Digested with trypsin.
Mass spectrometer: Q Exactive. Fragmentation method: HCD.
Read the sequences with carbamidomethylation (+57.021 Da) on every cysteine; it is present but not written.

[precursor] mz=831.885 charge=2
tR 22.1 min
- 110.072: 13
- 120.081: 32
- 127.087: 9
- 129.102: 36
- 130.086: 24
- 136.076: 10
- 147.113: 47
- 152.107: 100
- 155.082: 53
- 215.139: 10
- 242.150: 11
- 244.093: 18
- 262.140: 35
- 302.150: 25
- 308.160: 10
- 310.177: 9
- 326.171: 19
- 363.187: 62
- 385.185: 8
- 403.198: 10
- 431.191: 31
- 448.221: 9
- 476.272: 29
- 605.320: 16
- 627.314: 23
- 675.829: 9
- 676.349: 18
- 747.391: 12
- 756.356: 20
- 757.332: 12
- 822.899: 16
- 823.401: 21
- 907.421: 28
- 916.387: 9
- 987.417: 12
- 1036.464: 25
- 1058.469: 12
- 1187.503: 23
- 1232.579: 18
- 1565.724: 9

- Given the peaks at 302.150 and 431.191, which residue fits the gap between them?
  Measured gap 129.041 versus residue mass 129.043: a match to glutamate (E).

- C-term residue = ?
  Lysine [K].

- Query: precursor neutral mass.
  From (m/z − 1.00728) × 2 we get 1661.755 Da.

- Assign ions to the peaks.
    147.113 y1+
  262.140 y2+
  363.187 y3+
  476.272 y4+
  605.320 y5+
  676.349 y6+
  747.391 y7+
  907.421 y8+
  1036.464 y9+
  1232.579 y10+
  1565.724 y13+
  155.082 b2+
  302.150 b3+
  431.191 b4+
  627.314 b5+
  756.356 b6+
  916.387 b7+
  987.417 b8+
  1058.469 b9+
  1187.503 b10+
  129.102 y1-H2O+
  130.086 y1-NH3+
  127.087 a2+
  403.198 a4+
  215.139 int. IT
  308.160 int. EK[Crotonyl]-H2O
  326.171 int. EK[Crotonyl]
  120.081 imm F

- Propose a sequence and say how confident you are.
  PGFEK[Crotonyl]ECAAEITDK
Probability correct: 0.90
Alternative assignments: none

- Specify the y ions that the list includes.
  y1, y2, y3, y4, y5, y6, y7, y8, y9, y10 and y13.

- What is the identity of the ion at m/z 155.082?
  m/z 155.082 represents b2+, namely the first 2 residues (PG), charge 1+.

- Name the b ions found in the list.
  b2, b3, b4, b5, b6, b7, b8, b9 and b10.

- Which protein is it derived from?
  Ribosomal RNA large subunit methyltransferase M (rlmM, P0ADR7), residues 10 to 23.